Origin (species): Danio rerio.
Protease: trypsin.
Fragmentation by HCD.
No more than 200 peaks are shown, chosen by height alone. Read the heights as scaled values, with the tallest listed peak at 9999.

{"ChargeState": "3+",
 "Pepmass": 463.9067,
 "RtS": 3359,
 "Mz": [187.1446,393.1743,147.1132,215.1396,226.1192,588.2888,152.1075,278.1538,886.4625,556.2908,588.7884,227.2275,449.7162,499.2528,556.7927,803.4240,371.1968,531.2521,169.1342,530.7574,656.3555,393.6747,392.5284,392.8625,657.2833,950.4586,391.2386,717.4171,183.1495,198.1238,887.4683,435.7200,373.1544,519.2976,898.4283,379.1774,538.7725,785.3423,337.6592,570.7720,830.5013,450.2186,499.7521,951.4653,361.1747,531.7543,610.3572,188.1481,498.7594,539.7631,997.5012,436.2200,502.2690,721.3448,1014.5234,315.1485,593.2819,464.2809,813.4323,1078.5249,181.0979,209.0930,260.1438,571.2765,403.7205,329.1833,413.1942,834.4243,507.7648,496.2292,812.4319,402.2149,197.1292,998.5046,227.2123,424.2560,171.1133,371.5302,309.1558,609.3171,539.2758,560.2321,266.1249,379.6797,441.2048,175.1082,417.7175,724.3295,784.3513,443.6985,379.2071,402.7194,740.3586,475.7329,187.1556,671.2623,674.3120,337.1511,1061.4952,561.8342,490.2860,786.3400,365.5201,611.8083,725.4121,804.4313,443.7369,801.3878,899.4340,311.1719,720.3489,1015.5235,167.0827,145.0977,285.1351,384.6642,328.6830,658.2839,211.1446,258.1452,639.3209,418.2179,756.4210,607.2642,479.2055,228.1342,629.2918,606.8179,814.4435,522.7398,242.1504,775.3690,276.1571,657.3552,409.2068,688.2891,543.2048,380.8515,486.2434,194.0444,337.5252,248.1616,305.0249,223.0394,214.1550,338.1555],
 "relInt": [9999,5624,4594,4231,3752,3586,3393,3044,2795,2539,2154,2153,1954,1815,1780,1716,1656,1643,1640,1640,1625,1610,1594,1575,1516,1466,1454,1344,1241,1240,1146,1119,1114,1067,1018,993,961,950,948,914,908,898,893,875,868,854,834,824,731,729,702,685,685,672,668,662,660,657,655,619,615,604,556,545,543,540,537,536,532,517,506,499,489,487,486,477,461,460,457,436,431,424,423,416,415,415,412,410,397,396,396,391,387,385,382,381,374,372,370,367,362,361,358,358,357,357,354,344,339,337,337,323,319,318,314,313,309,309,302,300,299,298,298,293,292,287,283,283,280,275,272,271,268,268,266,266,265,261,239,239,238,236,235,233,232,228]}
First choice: LTPQM[Oxidation]FHQLMK (near certain)
PTMs: oxidation on M5; Elemental formula: C62H100N16O16S2; Precursor mass error: +2.7 ppm; Share of listed intensity explained: 48%; Cleavages seen: 9 of 10; Protein: Eukaryotic translation initiation factor 4 gamma 3 isoform X1 (eif4g3a, A0A8M3BDQ6); Position in protein: 889-899; Precursor neutral mass: 1388.698 Da; Order not shown by the fragments: L1-T2
Explained peaks:
a2+ 187.1446
y1+ 147.1132
b2+ 215.1396
y9++ 588.2888
y2+ 278.1538
y7-CH4SO+ 886.4625
y9-CH4SO++ 556.2908
y9++ isotope 588.7884
y9-CH4SO++ isotope 556.7927
y6+ 803.4240
y8-NH3++ 531.2521
y5+ 656.3555
y9+++ 392.5284
y9+++ isotope 392.8625
internal PQM[Oxidation]FH 657.2833
y7+ 950.4586
y3+ 391.2386
y7-CH4SO+ isotope 887.4683
internal PQM[Oxidation] 373.1544
y4+ 519.2976
internal PQM[Oxidation]FHQ 785.3423
y7+ isotope 951.4653
y8-NH3++ isotope 531.7543
a2+ isotope 188.1481
y8++ 539.7631
y4-NH3+ 502.2690
y8-CH4SO+ 1014.5234
y8+ 1078.5249
y2-H2O+ 260.1438
internal FHQ 413.1942
y8-CH4SO++ 507.7648
y6++ 402.2149
b2-H2O+ 197.1292
internal QM[Oxidation]FH 560.2321
internal HQL 379.2071
y6++ isotope 402.7194
y7++ 475.7329
y8-NH3+ 1061.4952
internal PQM[Oxidation]FHQ isotope 786.3400
y6+ isotope 804.4313
y7-CH4SO++ 443.7369
y8-CH4SO+ isotope 1015.5235
y5++ 328.6830
internal PQM[Oxidation]FH isotope 658.2839
y5+ isotope 657.3552